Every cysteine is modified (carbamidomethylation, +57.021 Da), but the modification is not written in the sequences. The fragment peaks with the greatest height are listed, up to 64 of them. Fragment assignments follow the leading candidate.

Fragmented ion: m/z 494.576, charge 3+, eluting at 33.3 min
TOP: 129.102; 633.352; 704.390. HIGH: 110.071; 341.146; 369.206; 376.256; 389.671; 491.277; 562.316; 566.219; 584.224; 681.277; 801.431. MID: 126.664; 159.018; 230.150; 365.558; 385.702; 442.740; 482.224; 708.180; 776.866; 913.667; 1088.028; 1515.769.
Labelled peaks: 376.256 is y(3) +TKK | 491.277 is y(4) +D | 562.316 is y(5) +A | 633.352 is y(6) +A | 704.390 is y(7) +A | 801.431 is y(8) +P | 584.224 is b(5) | 681.277 is b(6) +P | 341.146 is b(6)^2 | 389.671 is b(7)^2 +P | 129.102 is y(1)-18 | 566.219 is b(5)-18 | 230.150 is internal TK | 110.071 is imm(H)
Top hit: SEHTEPPAAADTKK
Chance of being right: 0.90
Theoretical neutral mass: 1480.7158 Da
Backbone bonds with an ion: 7 of 13
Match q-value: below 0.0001
Species: Rattus norvegicus
Observed mass: 1480.706 Da
Order taken from the database: S1-E5, T12-K14

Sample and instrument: Biological source: Rattus norvegicus. Cleaved with trypsin. Spectra from Q Exactive.